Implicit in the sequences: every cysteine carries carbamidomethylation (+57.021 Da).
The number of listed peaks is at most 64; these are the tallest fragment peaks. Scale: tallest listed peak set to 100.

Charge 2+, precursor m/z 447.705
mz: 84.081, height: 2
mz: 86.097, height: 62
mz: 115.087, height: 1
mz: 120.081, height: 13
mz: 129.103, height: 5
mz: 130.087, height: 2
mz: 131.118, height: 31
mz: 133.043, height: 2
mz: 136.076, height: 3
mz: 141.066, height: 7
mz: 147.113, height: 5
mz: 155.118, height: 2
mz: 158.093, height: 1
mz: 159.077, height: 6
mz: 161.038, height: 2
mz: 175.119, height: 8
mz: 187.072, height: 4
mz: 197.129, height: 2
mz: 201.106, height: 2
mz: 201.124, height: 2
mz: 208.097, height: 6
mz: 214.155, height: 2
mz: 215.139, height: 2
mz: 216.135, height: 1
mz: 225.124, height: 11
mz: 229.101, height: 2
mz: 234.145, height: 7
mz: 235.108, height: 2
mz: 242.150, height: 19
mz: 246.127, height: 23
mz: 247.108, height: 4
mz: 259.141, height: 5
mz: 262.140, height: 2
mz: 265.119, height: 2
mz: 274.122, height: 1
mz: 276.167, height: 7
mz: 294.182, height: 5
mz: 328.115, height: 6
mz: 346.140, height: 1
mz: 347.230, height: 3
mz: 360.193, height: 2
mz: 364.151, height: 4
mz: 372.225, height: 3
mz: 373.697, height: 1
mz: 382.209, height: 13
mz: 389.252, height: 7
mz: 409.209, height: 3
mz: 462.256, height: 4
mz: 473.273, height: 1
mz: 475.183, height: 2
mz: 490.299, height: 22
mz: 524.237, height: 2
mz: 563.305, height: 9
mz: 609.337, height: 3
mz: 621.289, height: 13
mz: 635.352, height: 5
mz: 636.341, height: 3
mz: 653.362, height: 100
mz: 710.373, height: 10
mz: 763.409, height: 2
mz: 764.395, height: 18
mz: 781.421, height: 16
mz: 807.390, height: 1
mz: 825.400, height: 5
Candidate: CIPDDFK
Confidence in the match: 0.99
Chemical formula: C39H59N9O13S; Matched intensity: 29%; Backbone bonds with an ion: 5 of 6; Observed mass: 893.395 Da; Residues the ladder does not order: C1-I2
Peak annotations:
- 84.081: immonium K-NH3
- 86.097: immonium L/I
- 120.081: immonium F
- 129.103: y1-H2O
- 130.087: y1-NH3
- 133.043: a1
- 147.113: y1
- 246.127: a2
- 274.122: b2
- 276.167: y2-H2O
- 294.182: y2
- 328.115: int(PDD)
- 409.209: y3
- 475.183: int(PDDF)
- 524.237: y4
- 621.289: y5

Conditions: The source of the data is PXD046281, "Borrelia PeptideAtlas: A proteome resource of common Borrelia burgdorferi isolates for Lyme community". Organism: Borreliella burgdorferi. Experimental condition: run type: fraction series; strain: B31-5A4; extract: total proteome, high pH reversed-phase fractionation; fraction: fraction 7.